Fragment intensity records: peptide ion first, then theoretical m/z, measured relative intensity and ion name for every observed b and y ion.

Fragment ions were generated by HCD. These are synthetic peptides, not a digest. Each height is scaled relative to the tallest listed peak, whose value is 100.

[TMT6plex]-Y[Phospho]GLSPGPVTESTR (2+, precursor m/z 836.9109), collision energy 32
m/z 175.1190 | h 40 | assignment y1
m/z 276.1666 | h 8 | assignment y2
m/z 363.1987 | h 37 | assignment y3
m/z 473.1999 | h 22 | assignment b1
m/z 492.2412 | h 7 | assignment y4
m/z 530.2213 | h 9 | assignment b2
m/z 593.2889 | h 17 | assignment y5
m/z 643.3054 | h 28 | assignment b3
m/z 730.3374 | h 65 | assignment b4
m/z 789.4101 | h 16 | assignment y7
m/z 846.4316 | h 17 | assignment y8
m/z 884.4117 | h 19 | assignment b6
m/z 943.4843 | h 100 | assignment y9
m/z 1030.5164 | h 32 | assignment y10
m/z 1080.5328 | h 16 | assignment b8
m/z 1200.6219 | h 24 | assignment y12
m/z 1310.6230 | h 19 | assignment b10
m/z 1498.7028 | h 8 | assignment b12

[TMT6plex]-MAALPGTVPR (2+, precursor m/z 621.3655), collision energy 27
m/z 175.1190 | h 16 | assignment y1
m/z 272.1717 | h 27 | assignment y2
m/z 361.2107 | h 57 | assignment b1
m/z 371.2401 | h 6 | assignment y3
m/z 432.2478 | h 31 | assignment b2
m/z 503.2849 | h 39 | assignment b3
m/z 616.3690 | h 100 | assignment b4
m/z 626.3621 | h 75 | assignment y6
m/z 739.4461 | h 14 | assignment y7
m/z 770.4432 | h 5 | assignment b6
m/z 810.4832 | h 21 | assignment y8
m/z 871.4909 | h 18 | assignment b7
m/z 881.5203 | h 41 | assignment y9
m/z 970.5593 | h 25 | assignment b8

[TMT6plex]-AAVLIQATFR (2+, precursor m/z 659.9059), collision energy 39
m/z 175.1190 | h 77 | assignment y1
m/z 301.2073 | h 45 | assignment b1
m/z 322.1874 | h 12 | assignment y2
m/z 372.2444 | h 48 | assignment b2
m/z 423.2350 | h 8 | assignment y3
m/z 471.3128 | h 59 | assignment b3
m/z 494.2722 | h 8 | assignment y4
m/z 584.3969 | h 100 | assignment b4
m/z 622.3307 | h 10 | assignment y5
m/z 697.4810 | h 44 | assignment b5
m/z 735.4148 | h 17 | assignment y6
m/z 825.5396 | h 24 | assignment b6
m/z 848.4988 | h 31 | assignment y7
m/z 896.5767 | h 15 | assignment b7
m/z 947.5673 | h 24 | assignment y8
m/z 1018.6044 | h 32 | assignment y9

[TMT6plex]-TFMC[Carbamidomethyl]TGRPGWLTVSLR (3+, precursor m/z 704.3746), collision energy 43
m/z 175.1190 | h 100 | assignment y1
m/z 288.2030 | h 10 | assignment y2
m/z 331.2179 | h 35 | assignment b1
m/z 375.2350 | h 11 | assignment y3
m/z 474.3035 | h 9 | assignment y4
m/z 478.2863 | h 45 | assignment b2
m/z 514.7980 | h 2 | assignment y9²⁺
m/z 542.2675 | h 12 | assignment b7²⁺
m/z 575.3511 | h 25 | assignment y5
m/z 609.3268 | h 36 | assignment b3
m/z 619.3046 | h 6 | assignment b9²⁺
m/z 621.3593 | h 2 | assignment y11²⁺
m/z 671.8831 | h 2 | assignment y12²⁺
m/z 688.4352 | h 21 | assignment y6
m/z 712.3442 | h 15 | assignment b10²⁺
m/z 768.8863 | h 10 | assignment b11²⁺
m/z 769.3574 | h 20 | assignment b4
m/z 817.4187 | h 3 | assignment y14²⁺
m/z 819.4101 | h 12 | assignment b12²⁺
m/z 868.9443 | h 4 | assignment b13²⁺
m/z 870.4051 | h 8 | assignment b5
m/z 874.5145 | h 6 | assignment y7
m/z 890.9529 | h 5 | assignment y15²⁺
m/z 912.4603 | h 3 | assignment b14²⁺
m/z 927.4266 | h 9 | assignment b6
m/z 931.5359 | h 13 | assignment y8
m/z 969.0024 | h 5 | assignment b15²⁺
m/z 1028.5887 | h 56 | assignment y9

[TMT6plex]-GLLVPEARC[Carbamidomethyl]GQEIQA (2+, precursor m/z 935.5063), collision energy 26
m/z 218.1135 | h 5 | assignment y2
m/z 287.1917 | h 5 | assignment b1
m/z 331.1976 | h 3 | assignment y3
m/z 400.2757 | h 15 | assignment b2
m/z 513.3598 | h 33 | assignment b3
m/z 533.3345 | h 3 | assignment b8²⁺
m/z 612.4282 | h 100 | assignment b4
m/z 613.3499 | h 1 | assignment b9²⁺
m/z 705.8899 | h 2 | assignment b11²⁺
m/z 770.4112 | h 23 | assignment b12²⁺
m/z 826.9532 | h 32 | assignment b13²⁺
m/z 838.5236 | h 20 | assignment b6
m/z 890.9825 | h 41 | assignment b14²⁺
m/z 909.5607 | h 3 | assignment b7
m/z 961.4520 | h 2 | assignment y8
m/z 1032.4891 | h 18 | assignment y9
m/z 1258.5845 | h 45 | assignment y11
m/z 1357.6528 | h 9 | assignment y12
m/z 1470.7369 | h 3 | assignment y13

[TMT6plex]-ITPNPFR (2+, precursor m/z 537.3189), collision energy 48
m/z 175.1190 | h 100 | assignment y1
m/z 322.1874 | h 4 | assignment y2
m/z 343.2543 | h 73 | assignment b1
m/z 419.2401 | h 25 | assignment y3
m/z 444.3019 | h 86 | assignment b2
m/z 533.2831 | h 3 | assignment y4
m/z 541.3547 | h 2 | assignment b3
m/z 630.3358 | h 15 | assignment y5
m/z 655.3976 | h 37 | assignment b4
m/z 731.3835 | h 5 | assignment y6

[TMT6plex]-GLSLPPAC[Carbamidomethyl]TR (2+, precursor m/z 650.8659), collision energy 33
m/z 175.1190 | h 27 | assignment y1
m/z 276.1666 | h 5 | assignment y2
m/z 287.1917 | h 19 | assignment b1
m/z 400.2757 | h 24 | assignment b2
m/z 436.1973 | h 2 | assignment y3
m/z 487.3078 | h 47 | assignment b3
m/z 600.3918 | h 100 | assignment b4
m/z 604.2872 | h 9 | assignment y5
m/z 697.4446 | h 6 | assignment b5
m/z 701.3399 | h 79 | assignment y6
m/z 814.4240 | h 11 | assignment y7
m/z 865.5345 | h 12 | assignment b7
m/z 901.4560 | h 23 | assignment y8
m/z 1014.5401 | h 6 | assignment y9
m/z 1025.5651 | h 4 | assignment b8
m/z 1126.6128 | h 7 | assignment b9

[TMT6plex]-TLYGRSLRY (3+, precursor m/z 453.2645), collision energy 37
m/z 182.0812 | h 8 | assignment y1
m/z 331.2179 | h 60 | assignment b1
m/z 338.1823 | h 5 | assignment y2
m/z 376.2141 | h 8 | assignment y6²⁺
m/z 410.7476 | h 16 | assignment b5²⁺
m/z 444.3019 | h 100 | assignment b2
m/z 451.2664 | h 10 | assignment y3
m/z 454.2636 | h 16 | assignment b6²⁺
m/z 457.7458 | h 4 | assignment y7²⁺
m/z 510.8056 | h 15 | assignment b7²⁺
m/z 514.2878 | h 11 | assignment y8²⁺
m/z 538.2984 | h 33 | assignment y4
m/z 607.3653 | h 16 | assignment b3
m/z 664.3867 | h 16 | assignment b4
m/z 751.4210 | h 3 | assignment y6